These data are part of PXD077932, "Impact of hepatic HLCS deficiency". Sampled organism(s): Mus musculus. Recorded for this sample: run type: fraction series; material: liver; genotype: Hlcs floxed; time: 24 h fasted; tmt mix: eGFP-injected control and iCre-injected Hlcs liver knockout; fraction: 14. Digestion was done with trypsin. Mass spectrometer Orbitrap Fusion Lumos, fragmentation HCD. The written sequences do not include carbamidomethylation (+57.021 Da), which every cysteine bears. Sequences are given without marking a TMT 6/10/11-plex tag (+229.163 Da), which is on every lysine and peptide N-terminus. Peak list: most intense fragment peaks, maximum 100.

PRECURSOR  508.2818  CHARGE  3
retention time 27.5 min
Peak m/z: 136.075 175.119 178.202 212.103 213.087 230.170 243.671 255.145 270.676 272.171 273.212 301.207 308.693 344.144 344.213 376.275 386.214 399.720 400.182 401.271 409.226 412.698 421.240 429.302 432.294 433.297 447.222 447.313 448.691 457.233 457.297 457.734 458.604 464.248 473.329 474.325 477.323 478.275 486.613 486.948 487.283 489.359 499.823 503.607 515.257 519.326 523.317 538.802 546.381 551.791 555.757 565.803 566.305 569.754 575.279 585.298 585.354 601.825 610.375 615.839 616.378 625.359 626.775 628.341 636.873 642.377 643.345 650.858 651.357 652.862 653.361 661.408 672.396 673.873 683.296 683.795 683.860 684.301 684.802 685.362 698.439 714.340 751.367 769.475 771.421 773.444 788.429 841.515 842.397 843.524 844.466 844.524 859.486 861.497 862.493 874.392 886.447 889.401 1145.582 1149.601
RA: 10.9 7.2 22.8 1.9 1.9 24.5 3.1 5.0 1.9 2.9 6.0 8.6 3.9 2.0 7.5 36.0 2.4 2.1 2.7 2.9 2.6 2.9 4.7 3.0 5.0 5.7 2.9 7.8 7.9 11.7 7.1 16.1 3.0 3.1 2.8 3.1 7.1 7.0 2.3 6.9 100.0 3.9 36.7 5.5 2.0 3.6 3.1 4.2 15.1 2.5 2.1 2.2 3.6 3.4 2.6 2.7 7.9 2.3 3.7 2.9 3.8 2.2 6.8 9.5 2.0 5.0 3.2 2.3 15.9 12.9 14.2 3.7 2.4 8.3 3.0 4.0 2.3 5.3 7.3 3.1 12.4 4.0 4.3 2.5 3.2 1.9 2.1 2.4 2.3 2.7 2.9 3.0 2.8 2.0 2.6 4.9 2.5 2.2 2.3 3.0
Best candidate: NIQGEQM[+15.9949]TK 90%
Molecular formula: C58[13C]8H113N15[15N]2O21S | Bond coverage: 7 of 8 | Order not fixed by the main ion series: Q6-M7
Interpreted peaks:
cleaved tag	230.170
b1	344.213
y1	376.275
a2	429.302
b2	457.297
y2	477.323
p-CH4SO+++	486.948
b3	585.354
b4	642.377
b5	771.421